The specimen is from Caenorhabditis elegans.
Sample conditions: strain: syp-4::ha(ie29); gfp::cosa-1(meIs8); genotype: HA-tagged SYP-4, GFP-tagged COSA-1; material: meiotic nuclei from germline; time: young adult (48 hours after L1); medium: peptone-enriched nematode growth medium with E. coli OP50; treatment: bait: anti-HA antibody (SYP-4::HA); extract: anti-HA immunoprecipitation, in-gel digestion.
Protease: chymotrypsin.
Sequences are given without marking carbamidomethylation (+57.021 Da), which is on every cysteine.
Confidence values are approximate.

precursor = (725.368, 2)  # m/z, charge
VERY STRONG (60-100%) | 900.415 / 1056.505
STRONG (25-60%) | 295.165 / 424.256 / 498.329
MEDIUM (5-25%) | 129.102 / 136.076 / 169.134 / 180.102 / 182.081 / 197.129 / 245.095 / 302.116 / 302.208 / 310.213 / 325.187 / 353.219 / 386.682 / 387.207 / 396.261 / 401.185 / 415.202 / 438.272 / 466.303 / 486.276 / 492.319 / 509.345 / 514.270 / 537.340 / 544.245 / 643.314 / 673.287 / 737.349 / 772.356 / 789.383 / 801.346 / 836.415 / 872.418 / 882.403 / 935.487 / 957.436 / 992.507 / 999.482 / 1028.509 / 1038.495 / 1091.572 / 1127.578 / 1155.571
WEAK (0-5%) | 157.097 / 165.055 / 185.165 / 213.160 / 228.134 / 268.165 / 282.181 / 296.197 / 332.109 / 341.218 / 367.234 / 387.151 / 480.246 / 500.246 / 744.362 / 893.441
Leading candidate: VPM[Oxidation]GIEEQVGVIY
Chance of being right: 95%
Mods: oxidation on M3
Cleavages seen: 10 of 12
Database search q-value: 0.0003
Species: Caenorhabditis elegans
Observed mass: 1448.721 Da
Annotation: 182.08: y1 | 295.17: y2 | 197.13: b2 | 401.19: b4 | 514.27: b5 | 643.31: b6 | 772.36: b7 | 900.42: b8 | 999.48: b9 | 1056.51: b10 | 1155.57: b11 | 836.42: b8-CH4SO | 882.40: b8-H2O | 935.49: b9-CH4SO | 992.51: b10-CH4SO | 1038.50: b10-H2O | 1091.57: b11-CH4SO | 169.13: a2 | 486.28: a5 | 744.36: a7 | 872.42: a8 | 1028.51: a10 | 1127.58: a11 | 129.10: int VG-CO | 157.10: int VG | 185.17: int VI-CO | 213.16: int VI | 228.13: int QV | 245.10: int PM[Oxidation] | 302.12: int PM[Oxidation]G | 387.15: int EEQ | 415.20: int PM[Oxidation]GI | 544.25: int PM[Oxidation]GIE | 673.29: int PM[Oxidation]GIEE | 136.08: imm Y